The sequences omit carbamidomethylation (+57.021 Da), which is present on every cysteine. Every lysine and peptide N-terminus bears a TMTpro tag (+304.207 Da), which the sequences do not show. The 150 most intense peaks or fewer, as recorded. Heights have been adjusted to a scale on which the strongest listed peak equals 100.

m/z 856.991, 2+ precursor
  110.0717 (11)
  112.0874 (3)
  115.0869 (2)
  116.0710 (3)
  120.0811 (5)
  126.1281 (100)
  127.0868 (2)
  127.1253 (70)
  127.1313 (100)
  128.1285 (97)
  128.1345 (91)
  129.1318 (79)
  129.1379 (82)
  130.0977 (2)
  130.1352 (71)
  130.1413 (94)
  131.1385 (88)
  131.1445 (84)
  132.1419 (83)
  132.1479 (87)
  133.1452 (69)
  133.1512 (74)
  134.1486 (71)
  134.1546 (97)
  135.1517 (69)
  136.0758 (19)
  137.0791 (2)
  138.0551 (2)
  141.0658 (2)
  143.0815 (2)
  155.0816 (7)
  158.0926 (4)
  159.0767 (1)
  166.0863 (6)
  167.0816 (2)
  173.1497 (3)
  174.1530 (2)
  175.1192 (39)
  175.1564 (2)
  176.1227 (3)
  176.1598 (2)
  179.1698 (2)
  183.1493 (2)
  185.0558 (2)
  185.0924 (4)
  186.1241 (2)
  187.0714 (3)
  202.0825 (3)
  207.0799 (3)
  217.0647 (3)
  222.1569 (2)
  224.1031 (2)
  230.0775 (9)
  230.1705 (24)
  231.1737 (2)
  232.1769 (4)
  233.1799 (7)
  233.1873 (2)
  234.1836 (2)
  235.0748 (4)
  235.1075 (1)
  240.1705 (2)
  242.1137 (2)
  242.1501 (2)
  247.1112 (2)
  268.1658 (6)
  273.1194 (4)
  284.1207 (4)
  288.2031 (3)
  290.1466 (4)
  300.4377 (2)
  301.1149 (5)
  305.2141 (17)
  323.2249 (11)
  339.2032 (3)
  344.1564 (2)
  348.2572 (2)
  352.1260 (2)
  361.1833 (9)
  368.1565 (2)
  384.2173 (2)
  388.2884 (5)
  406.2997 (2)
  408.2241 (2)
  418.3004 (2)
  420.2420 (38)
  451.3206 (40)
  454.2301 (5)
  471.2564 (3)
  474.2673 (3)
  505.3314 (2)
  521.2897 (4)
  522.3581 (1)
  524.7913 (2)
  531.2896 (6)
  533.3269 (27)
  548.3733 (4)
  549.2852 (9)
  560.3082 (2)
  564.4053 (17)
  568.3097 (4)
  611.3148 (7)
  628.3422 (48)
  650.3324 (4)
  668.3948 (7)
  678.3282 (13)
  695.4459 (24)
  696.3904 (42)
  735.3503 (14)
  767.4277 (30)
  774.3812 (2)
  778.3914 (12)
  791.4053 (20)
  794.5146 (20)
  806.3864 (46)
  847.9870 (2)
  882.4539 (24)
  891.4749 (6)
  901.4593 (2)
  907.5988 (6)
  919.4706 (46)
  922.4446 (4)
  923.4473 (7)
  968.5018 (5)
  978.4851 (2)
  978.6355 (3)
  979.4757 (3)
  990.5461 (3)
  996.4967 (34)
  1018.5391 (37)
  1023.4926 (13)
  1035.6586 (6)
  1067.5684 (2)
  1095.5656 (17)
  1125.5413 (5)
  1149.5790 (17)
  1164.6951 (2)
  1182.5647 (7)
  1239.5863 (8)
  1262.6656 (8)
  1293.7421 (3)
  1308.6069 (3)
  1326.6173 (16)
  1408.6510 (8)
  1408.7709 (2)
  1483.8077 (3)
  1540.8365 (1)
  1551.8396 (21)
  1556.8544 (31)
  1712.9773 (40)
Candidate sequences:
1) DEEGAIVMLK 99%
Modifications: only the fixed ones
Intensity explained: 73%
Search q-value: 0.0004
Source protein: Spectrin beta chain, erythrocytic (SPTB, P11277)
Location: 1615-1624
Explained peaks:
- 127.1313: reporter
- 126.1281: reporter
- 134.1546: reporter
- 128.1285: reporter
- 130.1413: reporter
- 128.1345: reporter
- 131.1385: reporter
- 132.1479: reporter
- 131.1445: reporter
- 132.1419: reporter
- 129.1379: reporter
- 129.1318: reporter
- 133.1512: reporter
- 130.1352: reporter
- 134.1486: reporter
- 127.1253: reporter
- 135.1517: reporter
- 133.1452: reporter
- 919.4706: b6
- 806.3864: b5
- 451.3206: y1
- 1712.9773: parent
- 420.2420: b1
- 1018.5391: b7
- 695.4459: y3
- 794.5146: y4
- 305.2141: cleaved tag
- 1149.5790: b8
- 564.4053: y2
- 735.3503: b4
- 678.3282: b3
- 778.3914: a5
- 549.2852: b2
- 1262.6656: b9
- 891.4749: a6
- 907.5988: y5
- 1035.6586: y7
- 650.3324: a3
- 521.2897: a2
- 990.5461: a7
- 1293.7421: y9
- 978.6355: y6
- 847.9870: parent-H2O(2+)
- 1164.6951: y8
- 242.1501: int GAI
- 901.4593: b6-H2O

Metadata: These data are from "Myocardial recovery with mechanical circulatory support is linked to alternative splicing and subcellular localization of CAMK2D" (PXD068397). This sample is of Homo sapiens origin. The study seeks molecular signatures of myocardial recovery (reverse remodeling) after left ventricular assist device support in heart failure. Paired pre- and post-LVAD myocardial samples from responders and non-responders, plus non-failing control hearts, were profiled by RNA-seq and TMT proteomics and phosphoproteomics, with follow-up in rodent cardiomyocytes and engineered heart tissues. Digestion enzyme: trypsin. Instrument used: Q Exactive HF-X. Where isotope peaks gave a fragment's charge, it was converted to its singly charged m/z.